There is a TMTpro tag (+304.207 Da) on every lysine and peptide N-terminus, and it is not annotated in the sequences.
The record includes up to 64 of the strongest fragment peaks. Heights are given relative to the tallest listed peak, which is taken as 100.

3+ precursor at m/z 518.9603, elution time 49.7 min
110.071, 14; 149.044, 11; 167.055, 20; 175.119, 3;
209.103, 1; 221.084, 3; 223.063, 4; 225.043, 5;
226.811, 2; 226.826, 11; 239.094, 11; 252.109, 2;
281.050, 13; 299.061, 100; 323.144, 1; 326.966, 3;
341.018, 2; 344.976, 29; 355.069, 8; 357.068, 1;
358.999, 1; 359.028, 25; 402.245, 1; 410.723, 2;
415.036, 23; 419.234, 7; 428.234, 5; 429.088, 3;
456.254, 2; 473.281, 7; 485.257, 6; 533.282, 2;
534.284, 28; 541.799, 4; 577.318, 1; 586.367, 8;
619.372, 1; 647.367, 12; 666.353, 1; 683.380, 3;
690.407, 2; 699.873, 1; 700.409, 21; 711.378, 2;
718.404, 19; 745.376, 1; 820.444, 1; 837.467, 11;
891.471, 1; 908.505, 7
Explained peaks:
175.119	y(1)
402.245	y(3)
473.281	y(4)
586.367	y(5)
700.409	y(6)
837.467	y(7)
419.234	y(7)++
908.505	y(8)
534.284	b(2)
647.367	b(3)
718.404	b(4)
428.234	b(5)++
485.257	b(6)++
541.799	b(7)++
577.318	b(8)++
456.254	y(4)-NH3
683.380	y(6)-NH3
820.444	y(7)-NH3
410.723	y(7)-NH3++
891.471	y(8)-NH3
533.282	b(7)-NH3++
619.372	a(3)
690.407	a(4)
323.144	int. AHN
110.071	imm. H
Proposed peptide: NDIAHNLAQVR
Match confidence: confident, 99%
Theoretical neutral mass: 1553.8599 Da
Precursor mass error: -0.5 ppm
Observed mass: 1553.859 Da
Order not shown by the fragments: N1-D2, Q9-V10

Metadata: Protein cleavage by trypsin. The experiment used Orbitrap Fusion Lumos as its mass spectrometer.